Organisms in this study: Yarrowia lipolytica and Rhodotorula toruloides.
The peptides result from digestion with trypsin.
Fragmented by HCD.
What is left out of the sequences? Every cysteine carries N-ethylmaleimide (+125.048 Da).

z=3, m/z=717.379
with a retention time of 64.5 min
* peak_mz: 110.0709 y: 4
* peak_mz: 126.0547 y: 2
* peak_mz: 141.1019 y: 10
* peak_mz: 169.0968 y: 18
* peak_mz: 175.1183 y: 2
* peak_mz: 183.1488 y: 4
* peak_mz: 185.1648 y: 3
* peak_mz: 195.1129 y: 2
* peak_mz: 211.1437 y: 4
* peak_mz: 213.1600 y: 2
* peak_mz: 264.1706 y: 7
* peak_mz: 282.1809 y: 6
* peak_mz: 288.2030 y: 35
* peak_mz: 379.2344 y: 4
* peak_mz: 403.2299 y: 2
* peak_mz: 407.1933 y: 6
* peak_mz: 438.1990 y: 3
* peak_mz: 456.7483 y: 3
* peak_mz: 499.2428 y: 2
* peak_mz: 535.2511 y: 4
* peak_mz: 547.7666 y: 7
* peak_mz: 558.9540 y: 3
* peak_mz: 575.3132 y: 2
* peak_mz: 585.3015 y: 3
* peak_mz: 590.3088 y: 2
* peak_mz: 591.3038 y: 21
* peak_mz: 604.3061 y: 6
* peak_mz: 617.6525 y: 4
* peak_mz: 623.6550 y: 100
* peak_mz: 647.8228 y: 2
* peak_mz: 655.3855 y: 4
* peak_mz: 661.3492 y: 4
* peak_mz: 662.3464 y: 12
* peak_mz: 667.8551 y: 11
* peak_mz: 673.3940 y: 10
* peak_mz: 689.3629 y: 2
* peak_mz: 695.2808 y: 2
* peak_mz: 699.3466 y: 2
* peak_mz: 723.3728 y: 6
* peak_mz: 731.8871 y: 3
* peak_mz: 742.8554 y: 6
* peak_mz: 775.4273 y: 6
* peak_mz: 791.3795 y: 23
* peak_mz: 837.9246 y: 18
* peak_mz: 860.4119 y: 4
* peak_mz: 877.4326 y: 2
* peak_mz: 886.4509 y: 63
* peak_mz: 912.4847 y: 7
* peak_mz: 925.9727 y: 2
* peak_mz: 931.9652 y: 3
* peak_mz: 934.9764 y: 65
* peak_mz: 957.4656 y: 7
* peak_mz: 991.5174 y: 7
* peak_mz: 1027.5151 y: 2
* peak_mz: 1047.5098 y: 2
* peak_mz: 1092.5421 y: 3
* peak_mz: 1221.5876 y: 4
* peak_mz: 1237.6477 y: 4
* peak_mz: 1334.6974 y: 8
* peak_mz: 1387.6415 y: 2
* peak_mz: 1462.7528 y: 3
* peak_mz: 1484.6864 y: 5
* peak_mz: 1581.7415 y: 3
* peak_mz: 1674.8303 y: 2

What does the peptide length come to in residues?
The peptide has 20 residues.

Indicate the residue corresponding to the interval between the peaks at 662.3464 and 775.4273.
The distance between the peaks is 113.0809, which fits the residue mass of leucine or isoleucine (L/I), 113.0841.

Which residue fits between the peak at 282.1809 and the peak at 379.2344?
Observed 97.0535, residue mass 97.0528, matched to proline (P).

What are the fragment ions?
175.1183 y1+; 288.2030 y2+; 403.2299 y3+; 575.3132 y5+; 662.3464 y6+; 775.4273 y7+; 912.4847 y8+; 456.7483 y8++; 1027.5151 y9+; 1237.6477 y11+; 1334.6974 y12+; 667.8551 y12++; 1462.7528 y13+; 731.8871 y13++; 1674.8303 y15+; 837.9246 y15++; 886.4509 y16++; 934.9764 y17++; 623.6550 y17+++; 991.5174 y18++; 661.3492 y18+++; 169.0968 b2+; 282.1809 b3+; 379.2344 b4+; 931.9652 b18++; 723.3728 y13-NH3++; 925.9727 y17-H2O++; 264.1706 b3-H2O+; 141.1019 a2+; 183.1488 int(PL-CO); 195.1129 int(PP); 211.1437 int(PL); 407.1933 int(PPPD); 438.1990 int(PPDQ); 535.2511 int(PPPDQ); 110.0709 imm(H)

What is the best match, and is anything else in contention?
* APLPPPDQPPLDHLSTADLR, very strong, 99%